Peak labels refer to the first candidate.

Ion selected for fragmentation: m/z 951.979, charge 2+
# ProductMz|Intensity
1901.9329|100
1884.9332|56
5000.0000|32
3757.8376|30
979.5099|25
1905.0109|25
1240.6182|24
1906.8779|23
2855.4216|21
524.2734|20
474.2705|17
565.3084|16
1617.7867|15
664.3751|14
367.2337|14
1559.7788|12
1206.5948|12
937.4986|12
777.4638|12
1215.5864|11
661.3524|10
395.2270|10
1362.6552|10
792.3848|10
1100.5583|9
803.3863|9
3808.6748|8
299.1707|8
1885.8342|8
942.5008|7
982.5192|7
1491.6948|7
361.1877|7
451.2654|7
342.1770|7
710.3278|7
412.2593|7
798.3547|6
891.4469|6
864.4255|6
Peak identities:
  524.2734 b5-NH3
  565.3084 y4
  664.3751 y5
  937.4986 y7
  777.4638 y6
  1215.5864 y9
  395.2270 b4-NH3
  1362.6552 y10
  1100.5583 y8
  803.3863 b7
  299.1707 b3
  1491.6948 y11
  451.2654 y3
  412.2593 b4
ID: QLGIEFDYC(cam)LVNLYR [confident]
Mods: carbamidomethylation on C9
Explained intensity: 23%
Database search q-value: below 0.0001
Protein: Alpha-ketoglutarate-dependent dioxygenase AlkB-like domain-containing protein (KXQ929_LOCUS48334, A0A820L8Q1)
Location: 106-120
Measured neutral mass: 1901.943 Da
Order not shown by the fragments: Q1-G3, L13-R15

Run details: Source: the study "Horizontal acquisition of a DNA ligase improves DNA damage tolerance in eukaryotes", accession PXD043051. Source species: Adineta vaga. The sample: material: whole animal soluble protein extract. The protease here was trypsin. The instrument was timsTOF Pro.